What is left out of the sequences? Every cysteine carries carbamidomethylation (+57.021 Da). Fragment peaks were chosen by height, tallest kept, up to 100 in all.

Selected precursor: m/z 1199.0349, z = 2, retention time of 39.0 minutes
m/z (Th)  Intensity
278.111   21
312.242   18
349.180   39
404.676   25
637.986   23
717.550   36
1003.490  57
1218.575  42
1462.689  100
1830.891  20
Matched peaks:
349.18 → y3
1003.49 → y10
1218.58 → y12
1462.69 → y14
278.11 → b2
Suggested sequence: YNNWQNDPFSQGNAGNQISSR
Confidence in the match: 90%
Mods: none; Chemical formula: C101H145N33O36; Calculated mass: 2396.0530 Da; Bonds covered: 5 of 20; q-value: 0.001; Protein match: Phospholipase B-like protein A (plbA, Q550U9); Protein positions: 455-475; Species: Dictyostelium discoideum; Precursor neutral mass: 2396.055 Da

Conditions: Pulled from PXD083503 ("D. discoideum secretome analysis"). Species of origin: Dictyostelium discoideum. Digest: trypsin. The measurements were made on Q Exactive.